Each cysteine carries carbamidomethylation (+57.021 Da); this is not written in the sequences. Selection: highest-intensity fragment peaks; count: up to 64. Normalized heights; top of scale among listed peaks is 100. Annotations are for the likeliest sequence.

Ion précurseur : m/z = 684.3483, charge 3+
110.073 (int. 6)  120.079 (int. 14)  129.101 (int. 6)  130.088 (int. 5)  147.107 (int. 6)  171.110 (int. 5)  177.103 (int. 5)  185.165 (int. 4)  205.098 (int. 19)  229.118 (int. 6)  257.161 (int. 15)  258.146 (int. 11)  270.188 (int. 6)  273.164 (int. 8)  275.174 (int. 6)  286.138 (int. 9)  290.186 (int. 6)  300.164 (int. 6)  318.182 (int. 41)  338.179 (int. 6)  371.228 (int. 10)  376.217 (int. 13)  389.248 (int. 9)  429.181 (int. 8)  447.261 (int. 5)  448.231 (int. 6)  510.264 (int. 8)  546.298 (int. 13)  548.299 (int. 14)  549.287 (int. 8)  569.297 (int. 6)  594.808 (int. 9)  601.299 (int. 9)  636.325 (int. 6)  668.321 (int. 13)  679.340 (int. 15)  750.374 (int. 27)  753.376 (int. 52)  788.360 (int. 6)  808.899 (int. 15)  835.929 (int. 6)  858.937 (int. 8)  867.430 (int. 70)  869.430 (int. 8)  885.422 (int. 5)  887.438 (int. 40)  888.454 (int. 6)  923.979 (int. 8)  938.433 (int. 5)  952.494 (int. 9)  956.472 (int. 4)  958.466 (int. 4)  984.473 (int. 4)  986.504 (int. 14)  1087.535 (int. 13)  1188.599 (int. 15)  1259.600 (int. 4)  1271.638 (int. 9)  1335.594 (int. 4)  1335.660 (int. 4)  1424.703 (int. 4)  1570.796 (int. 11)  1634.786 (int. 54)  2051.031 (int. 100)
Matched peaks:
- 110.073: imm. H
- 120.079: imm. F
- 129.101: y1-H2O
- 130.088: y1-NH3
- 177.103: a2
- 205.098: b2
- 229.118: internal VE
- 257.161: y2-H2O
- 258.146: y2-NH3
- 275.174: y2
- 286.138: internal VEG
- 290.186: a3
- 318.182: b3
- 338.179: internal TVH
- 376.217: y3
- 447.261: y4
- 546.298: b5
- 548.299: y5
- 594.808: y11++
- 636.325: y12-CH4SO++
- 668.321: y12++
- 679.340: y6
- 750.374: y7
- 753.376: y14++
- 808.899: y15-H2O++
- 867.430: y16++
- 869.430: y8-H2O
- 887.438: y8
- 923.979: y17++
- 952.494: y18++
- 986.504: y9
- 1087.535: y10
- 1188.599: y11
- 1271.638: y12-CH4SO
- 1335.660: y12
- 1570.796: y15-CH4SO
- 1634.786: y15
- 2051.031: precursor
Best hit: FGIVEGLM(+15.99)TTVHAMTATQK
P(correct): 99%
Calculated monoisotopic mass: 2050.0227 Da | Error: +0.2 ppm | Neutral mass: 2050.023 Da | Stretches of unproven order: G6-L7, Q18-K19

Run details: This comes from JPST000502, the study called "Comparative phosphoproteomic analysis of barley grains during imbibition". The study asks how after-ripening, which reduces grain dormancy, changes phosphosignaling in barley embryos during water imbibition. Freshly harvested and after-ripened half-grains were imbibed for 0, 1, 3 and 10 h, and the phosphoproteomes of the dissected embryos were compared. Cleavage enzyme: trypsin. The peptides were measured on TripleTOF 5600.